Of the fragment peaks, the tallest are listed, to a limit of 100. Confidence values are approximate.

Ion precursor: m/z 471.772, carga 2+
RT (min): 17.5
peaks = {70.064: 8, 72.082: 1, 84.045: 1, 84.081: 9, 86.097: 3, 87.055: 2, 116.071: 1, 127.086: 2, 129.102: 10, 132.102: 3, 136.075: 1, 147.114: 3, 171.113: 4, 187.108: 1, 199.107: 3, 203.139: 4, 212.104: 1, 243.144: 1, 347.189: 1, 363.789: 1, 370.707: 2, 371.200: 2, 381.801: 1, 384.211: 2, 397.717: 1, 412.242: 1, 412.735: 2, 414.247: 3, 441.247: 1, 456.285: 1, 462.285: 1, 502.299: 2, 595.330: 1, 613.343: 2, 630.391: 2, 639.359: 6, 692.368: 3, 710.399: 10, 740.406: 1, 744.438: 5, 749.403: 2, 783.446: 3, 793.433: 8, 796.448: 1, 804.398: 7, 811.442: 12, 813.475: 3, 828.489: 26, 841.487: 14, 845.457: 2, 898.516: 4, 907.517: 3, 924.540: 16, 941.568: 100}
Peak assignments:
132.102,y1 +L
203.139,y2 +A
502.299,y5 +GNK
630.391,y6 +K
744.438,y7 +N
841.487,y8 +P
199.107,b2 +TP
441.247,b4 +NK
740.406,b7 +GNK
370.707,b7²⁺
811.442,b8 +A
412.735,y8-NH3²⁺
793.433,b8-H2O
397.717,b8-NH3²⁺
171.113,a2
783.446,a8
639.359,int PNKGNK
70.064,immonium P
84.081,immonium K-NH3
86.097,immonium L/I
87.055,immonium N
Peptide matches:
  TPNKGNKAL, 0.99
PTMs: none | Formula: C40H71N13O13 | Theoretical neutral mass: 941.5294 Da | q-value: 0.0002 | From protein: Transcription factor MafG (MAFG, O15525) | Observed mass: 941.529 Da

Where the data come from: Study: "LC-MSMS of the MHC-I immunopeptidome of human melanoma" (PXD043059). In terms of species, the sample is from Homo sapiens. Recorded for this sample: extract: MHC class I immunoprecipitated peptides. Peptides analyzed as is, no protease digest. The experiment used orbitrap as its mass spectrometer.